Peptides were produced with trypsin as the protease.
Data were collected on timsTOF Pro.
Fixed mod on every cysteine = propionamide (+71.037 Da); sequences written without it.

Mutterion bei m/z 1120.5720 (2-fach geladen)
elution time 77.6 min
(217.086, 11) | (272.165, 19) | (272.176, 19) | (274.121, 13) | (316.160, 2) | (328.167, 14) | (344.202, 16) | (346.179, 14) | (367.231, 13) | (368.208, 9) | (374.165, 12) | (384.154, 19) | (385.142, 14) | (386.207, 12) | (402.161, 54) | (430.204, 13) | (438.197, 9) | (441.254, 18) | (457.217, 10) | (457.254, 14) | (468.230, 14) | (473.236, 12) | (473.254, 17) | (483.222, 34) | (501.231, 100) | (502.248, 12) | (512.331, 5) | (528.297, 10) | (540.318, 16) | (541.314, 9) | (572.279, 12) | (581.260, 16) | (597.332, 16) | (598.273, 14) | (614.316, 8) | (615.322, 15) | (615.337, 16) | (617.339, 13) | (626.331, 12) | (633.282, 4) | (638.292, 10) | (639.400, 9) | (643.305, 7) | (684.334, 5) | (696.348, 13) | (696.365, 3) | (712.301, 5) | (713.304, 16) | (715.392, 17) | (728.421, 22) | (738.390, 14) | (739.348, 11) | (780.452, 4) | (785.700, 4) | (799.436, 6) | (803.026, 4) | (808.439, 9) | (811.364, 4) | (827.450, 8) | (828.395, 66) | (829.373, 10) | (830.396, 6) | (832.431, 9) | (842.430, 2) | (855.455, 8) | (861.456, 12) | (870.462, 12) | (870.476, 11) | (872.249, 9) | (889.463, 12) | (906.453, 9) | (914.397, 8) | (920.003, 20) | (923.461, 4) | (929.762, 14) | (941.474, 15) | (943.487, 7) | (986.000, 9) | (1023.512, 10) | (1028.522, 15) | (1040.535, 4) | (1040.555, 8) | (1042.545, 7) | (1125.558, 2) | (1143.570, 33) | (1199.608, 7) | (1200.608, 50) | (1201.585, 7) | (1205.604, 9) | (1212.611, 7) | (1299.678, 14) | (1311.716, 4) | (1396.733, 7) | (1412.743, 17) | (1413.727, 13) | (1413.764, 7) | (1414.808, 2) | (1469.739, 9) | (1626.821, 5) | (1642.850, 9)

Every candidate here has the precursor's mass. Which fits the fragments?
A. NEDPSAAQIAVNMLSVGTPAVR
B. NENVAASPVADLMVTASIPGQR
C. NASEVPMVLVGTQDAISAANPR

NASEVPMVLVGTQDAISAANPR, listed as C.

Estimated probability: 0.99
Peak assignments:
y_2: 272.176
y_4: 457.254
y_5: 528.297
y_6: 615.322
y_8: 799.436
y_10: 1042.545
y_11: 1143.570
y_12: 1200.608
y_13: 1299.678
y_14: 1412.743
y_16: 1642.850
y_17²⁺: 870.462
y_18²⁺: 920.003
b_4: 402.161
b_5: 501.231
b_6: 598.273
b_8: 828.395
b_9: 941.474
b_10: 1040.535
y_11-H2O: 1125.558
y_17-H2O²⁺: 861.456
b_4-H2O: 384.154
b_4-NH3: 385.142
b_5-H2O: 483.222
b_6-NH3: 581.260
b_7-NH3: 712.301
b_8-NH3: 811.364
b_9-H2O: 923.461
b_10-NH3: 1023.512
a_4: 374.165
a_5: 473.236
VPM internal: 328.167
MVL internal: 344.202
VGTQ internal: 386.207
PMVL internal: 441.254